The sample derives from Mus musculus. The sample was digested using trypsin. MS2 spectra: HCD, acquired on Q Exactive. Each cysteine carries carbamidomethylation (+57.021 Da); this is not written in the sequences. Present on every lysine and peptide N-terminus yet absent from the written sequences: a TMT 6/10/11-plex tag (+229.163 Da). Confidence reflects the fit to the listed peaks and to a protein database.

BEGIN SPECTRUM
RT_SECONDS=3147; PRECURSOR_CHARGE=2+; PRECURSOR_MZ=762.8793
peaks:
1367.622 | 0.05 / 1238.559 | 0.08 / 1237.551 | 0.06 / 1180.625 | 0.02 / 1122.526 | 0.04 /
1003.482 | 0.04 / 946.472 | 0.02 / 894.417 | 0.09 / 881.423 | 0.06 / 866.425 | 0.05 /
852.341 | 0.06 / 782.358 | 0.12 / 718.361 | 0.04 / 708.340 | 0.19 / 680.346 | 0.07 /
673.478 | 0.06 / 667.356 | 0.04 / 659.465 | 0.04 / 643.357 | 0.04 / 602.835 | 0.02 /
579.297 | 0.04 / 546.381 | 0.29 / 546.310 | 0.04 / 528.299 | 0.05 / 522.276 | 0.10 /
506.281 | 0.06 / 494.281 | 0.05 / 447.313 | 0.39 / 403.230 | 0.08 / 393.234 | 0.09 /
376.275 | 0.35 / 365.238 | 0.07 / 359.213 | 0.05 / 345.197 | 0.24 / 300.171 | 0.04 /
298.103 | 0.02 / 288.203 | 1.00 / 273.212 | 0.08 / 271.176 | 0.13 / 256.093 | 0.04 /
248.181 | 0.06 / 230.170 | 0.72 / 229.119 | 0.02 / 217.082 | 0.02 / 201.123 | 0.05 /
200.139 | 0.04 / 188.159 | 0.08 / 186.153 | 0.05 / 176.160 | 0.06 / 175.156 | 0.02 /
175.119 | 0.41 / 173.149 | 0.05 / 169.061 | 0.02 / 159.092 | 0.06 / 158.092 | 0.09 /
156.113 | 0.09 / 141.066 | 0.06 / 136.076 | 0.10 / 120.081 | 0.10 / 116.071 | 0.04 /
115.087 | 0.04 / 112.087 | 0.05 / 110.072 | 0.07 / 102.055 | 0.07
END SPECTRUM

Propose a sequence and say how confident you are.
YEGEWLDN(+0.98)LR [firm, 99%]

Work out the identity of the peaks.
Imm-E = 102.055, Imm-R-NH3 = 112.087, Imm-Y = 136.076, y1-NH3 = 158.092, Imm-W = 159.092, y1 = 175.119, tag ion = 230.170, y2-NH3 = 271.176, y2 = 288.203, a1 = 365.238, b1 = 393.234, y3 = 403.230, a2 = 494.281, b2 = 522.276, b3 = 579.297, a4 = 680.346, b4 = 708.340, a5 = 866.425, b5 = 894.417, y8 = 1003.482, b7 = 1122.526, b8 = 1237.551, b8 M+1 = 1238.559

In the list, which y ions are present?
y1, y2, y3 and y8.